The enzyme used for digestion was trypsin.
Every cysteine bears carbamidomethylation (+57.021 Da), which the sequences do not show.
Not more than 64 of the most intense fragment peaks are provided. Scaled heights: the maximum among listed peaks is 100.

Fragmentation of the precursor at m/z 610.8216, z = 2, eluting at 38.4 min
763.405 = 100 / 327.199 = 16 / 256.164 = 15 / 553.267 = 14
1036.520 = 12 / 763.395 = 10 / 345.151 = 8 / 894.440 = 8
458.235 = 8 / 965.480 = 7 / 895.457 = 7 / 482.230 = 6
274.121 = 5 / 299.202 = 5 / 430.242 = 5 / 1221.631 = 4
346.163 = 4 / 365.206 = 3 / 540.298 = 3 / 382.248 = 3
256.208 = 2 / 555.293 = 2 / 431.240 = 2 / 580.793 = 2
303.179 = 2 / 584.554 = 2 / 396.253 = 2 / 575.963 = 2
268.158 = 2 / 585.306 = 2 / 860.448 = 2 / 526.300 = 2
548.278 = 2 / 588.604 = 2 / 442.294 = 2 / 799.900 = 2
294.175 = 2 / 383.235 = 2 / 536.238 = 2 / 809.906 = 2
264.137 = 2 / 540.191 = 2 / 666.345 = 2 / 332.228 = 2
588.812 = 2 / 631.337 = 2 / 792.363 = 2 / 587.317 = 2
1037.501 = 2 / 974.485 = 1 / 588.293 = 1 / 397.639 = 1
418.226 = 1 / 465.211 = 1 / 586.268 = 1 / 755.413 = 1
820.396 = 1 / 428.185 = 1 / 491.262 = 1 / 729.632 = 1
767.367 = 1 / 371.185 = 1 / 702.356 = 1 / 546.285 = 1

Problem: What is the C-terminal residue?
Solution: R, arginine.

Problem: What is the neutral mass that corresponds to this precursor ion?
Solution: 1219.629 Da, the result of (m/z minus 1.00728) times 2.

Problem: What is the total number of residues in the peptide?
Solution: 12 residues.

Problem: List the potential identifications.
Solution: AIAAMPIAGSYR
How sure: 99%
Could also be: none

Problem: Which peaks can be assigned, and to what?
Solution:
482.230,y4
553.267,y5
666.345,y6
763.405,y7
894.440,y8
965.480,y9
1036.520,y10
256.164,b3
327.199,b4
458.235,b5
555.293,b6
465.211,y4-NH3
536.238,y5-NH3
299.202,a4
430.242,a5
274.121,internal-AAM

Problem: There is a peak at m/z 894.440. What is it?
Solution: The peak at m/z 894.440 is y8: the last 8 residues (MPIAGSYR), charge 1+.